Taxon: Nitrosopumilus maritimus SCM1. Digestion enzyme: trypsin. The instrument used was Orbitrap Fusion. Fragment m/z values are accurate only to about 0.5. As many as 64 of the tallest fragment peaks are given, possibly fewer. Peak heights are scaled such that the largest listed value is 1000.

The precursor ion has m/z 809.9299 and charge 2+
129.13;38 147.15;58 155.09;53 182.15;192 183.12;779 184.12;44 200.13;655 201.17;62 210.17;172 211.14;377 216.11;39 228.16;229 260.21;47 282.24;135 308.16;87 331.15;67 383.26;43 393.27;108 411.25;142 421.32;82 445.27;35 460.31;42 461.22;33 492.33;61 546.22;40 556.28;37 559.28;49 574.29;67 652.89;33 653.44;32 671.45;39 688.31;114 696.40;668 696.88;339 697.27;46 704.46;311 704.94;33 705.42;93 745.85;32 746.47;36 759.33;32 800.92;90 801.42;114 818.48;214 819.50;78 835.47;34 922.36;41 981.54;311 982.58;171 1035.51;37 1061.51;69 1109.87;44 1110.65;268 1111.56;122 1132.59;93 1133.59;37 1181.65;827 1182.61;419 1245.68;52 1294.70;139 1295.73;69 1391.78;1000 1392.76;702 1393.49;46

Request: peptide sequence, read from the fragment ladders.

The precursor m/z of 809.9299 at charge 2+ translates to a neutral mass of 1617.845 Da.

y series | from C-terminus | start H2O + H+ (19.018):
y1 147.15: +128.13 = K/Q
y2 260.21: +113.06 = L/I
y3 331.15: +70.94 = A
y4 460.31: +129.16 = E
y6 704.46: +244.15 = possibly D + E, or F + P, or L/I + M, or M(+15.99) + P
y7 818.48: +114.02 = N
y8 981.54: +163.06 = Y
y9 1110.65: +129.11 = E
y10 1181.65: +71.00 = A
y11 1294.70: +113.05 = L/I
y12 1391.78: +97.08 = P
Last y ion to whole peptide (MH+): 227.07 = possibly A + R, or K/Q + V, or L/I + N

Combined: {227.07}PLAEYN{244.15}EAL(K/Q). These steps give only the mass of each gap. I and L are not distinguished.

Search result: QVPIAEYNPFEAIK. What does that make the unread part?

- QV: calculated 227.127, observed 227.07
- PF: calculated 244.121, observed 244.15
The peptide's calculated mass is 1617.840 Da.

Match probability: 99%
Ion assignments: 147.15: y_1, 260.21: y_2, 331.15: y_3, 460.31: y_4, 704.46: y_6, 818.48: y_7, 981.54: y_8, 1110.65: y_9, 1181.65: y_10, 1294.70: y_11, 1391.78: y_12, 696.40: y_12++, 745.85: y_13++, 228.16: b_2, 129.13: y_1-H2O, 210.17: b_2-H2O, 211.14: b_2-NH3, 308.16: b_3-NH3, 421.32: b_4-NH3, 492.33: b_5-NH3, 200.13: a_2, 800.92: prec-H2O++, 819.50: y_7 isotope, 982.58: y_8 isotope, 1111.56: y_9 isotope, 1182.61: y_10 isotope, 1295.73: y_11 isotope, 1392.76: y_12 isotope